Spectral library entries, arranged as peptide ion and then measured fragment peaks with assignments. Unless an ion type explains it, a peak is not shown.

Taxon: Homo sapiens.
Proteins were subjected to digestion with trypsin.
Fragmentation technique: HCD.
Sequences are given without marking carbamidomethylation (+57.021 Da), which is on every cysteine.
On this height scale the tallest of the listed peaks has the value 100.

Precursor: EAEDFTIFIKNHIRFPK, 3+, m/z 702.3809
120.081 55 imm(F)
129.103 27 y(1)-18
173.092 63 a(2)
183.077 58 b(2)-18
187.144 17 TI-28 internal
201.087 31 b(2)
215.139 15 TI internal
227.067 14 ED-18 internal
244.166 15 y(2)
245.077 37 ED internal
312.119 30 b(3)-18
362.207 14 FTI internal
427.147 57 b(4)-18
520.314 25 y(8)(2+)
547.337 34 y(4)
576.855 23 y(9)(2+)
641.877 14 y(10)-17(2+)
650.389 94 y(10)(2+)
660.423 25 y(5)
696.374 28 prec-18(3+)
698.416 13 y(11)-17(2+)
706.931 57 y(11)(2+)
748.942 15 y(12)-17(2+)
757.455 100 y(12)(2+)
797.485 28 y(6)
822.480 14 y(13)-17(2+)
830.989 64 y(13)(2+)
888.501 64 y(14)(2+)
911.523 50 y(7)
944.516 20 y(15)-17(2+)
953.025 54 y(15)(2+)
1039.614 36 y(8)
1152.701 22 y(9)
1299.776 26 y(10)
Conf.: secure

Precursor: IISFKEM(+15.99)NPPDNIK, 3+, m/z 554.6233
129.102 19 y(1)-18
130.086 4 y(1)-17
147.113 10 y(1)
173.128 8 IS-28 internal
199.181 100 a(2)
201.124 11 IS internal
227.175 24 b(2)
374.240 9 y(3)
586.323 8 y(5)
683.373 30 y(6)
718.351 27 y(12)(2+)
774.897 5 y(13)(2+)
797.420 5 y(7)
1073.495 6 y(9)
Conf.: secure